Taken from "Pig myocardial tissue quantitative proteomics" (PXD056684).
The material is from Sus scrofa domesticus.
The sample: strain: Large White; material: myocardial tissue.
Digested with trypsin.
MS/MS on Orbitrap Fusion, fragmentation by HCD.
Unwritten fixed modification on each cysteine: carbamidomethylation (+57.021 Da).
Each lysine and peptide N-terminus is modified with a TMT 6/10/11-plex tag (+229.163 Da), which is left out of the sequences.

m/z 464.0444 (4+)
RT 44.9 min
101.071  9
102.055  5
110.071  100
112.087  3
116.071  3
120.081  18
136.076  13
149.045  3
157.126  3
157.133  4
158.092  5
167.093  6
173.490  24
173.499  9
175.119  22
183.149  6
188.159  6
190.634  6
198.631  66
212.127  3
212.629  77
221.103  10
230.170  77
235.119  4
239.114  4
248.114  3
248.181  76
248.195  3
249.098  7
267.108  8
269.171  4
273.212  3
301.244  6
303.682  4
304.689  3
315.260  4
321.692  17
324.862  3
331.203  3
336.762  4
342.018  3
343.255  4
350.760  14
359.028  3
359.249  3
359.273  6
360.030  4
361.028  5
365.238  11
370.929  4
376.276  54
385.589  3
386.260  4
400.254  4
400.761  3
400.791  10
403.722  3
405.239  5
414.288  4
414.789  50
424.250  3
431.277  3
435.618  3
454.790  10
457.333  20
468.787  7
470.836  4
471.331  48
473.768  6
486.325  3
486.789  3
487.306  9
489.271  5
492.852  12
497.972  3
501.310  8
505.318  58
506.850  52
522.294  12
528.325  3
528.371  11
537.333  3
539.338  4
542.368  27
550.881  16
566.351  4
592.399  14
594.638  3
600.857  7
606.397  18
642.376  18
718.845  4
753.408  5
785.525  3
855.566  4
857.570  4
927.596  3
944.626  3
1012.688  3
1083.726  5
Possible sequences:
#1 LKQLAAQHEK (99%)
Mods: only the fixed ones
Precursor mass error: -1.0 ppm
Backbone bonds with an ion: 9 of 9
Measured neutral mass: 1852.148 Da
Peak labels: immonium Q 101.07, immonium E 102.06, immonium H 110.07, tag ion 230.17, a1 315.26, y3 2+ 321.69, b1 343.26, b2 2+ 350.76, y1-NH3 359.25, y1 376.28, b3 2+ 414.79, b4 2+ 471.33, y2-H2O 487.31, y2 505.32, b5 2+ 506.85, b6 2+ 542.37, b7 2+ 606.40, y3 642.38, y4-NH3 753.41, b5 1012.69, b6 1083.73